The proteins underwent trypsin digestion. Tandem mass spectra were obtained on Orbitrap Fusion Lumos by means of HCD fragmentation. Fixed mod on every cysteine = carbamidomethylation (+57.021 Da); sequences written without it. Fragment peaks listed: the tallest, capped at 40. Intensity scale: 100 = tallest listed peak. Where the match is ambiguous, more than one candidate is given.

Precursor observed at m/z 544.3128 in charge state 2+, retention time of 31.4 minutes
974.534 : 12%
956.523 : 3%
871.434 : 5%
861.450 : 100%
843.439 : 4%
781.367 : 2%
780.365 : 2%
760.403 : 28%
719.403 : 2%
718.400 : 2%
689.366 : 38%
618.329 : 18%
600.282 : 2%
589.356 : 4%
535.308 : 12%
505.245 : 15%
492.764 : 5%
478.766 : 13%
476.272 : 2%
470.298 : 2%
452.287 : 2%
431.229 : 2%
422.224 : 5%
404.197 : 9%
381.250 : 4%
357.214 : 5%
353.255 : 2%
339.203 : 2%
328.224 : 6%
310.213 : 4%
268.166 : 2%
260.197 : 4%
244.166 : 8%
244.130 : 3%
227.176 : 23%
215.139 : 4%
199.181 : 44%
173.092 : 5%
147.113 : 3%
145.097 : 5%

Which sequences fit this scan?
ILTAALTCPK
Estimated probability: 99%

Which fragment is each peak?
147.113 y1+, 244.166 y2+, 404.197 y3+, 505.245 y4+, 618.329 y5+, 689.366 y6+, 760.403 y7+, 861.450 y8+, 431.229 y8++, 974.534 y9+, 227.176 b2+, 328.224 b3+, 470.298 b5+, 843.439 y8-H2O+, 422.224 y8-H2O++, 956.523 y9-H2O+, 478.766 y9-H2O++, 310.213 b3-H2O+, 381.250 b4-H2O+, 452.287 b5-H2O+, 199.181 a2+, 535.308 precursor-H2O++, 145.097 TA-CO internal, 173.092 TA internal, 215.139 LT internal, 244.130 TAA internal, 357.214 LTAA internal
Likely interfering peptide: AQLHDTNMELTDLK/3 at m/z 543.60, with 260.197 y2+, 476.272 y4+, 589.356 y5+, 718.400 y6+, 780.365 b7+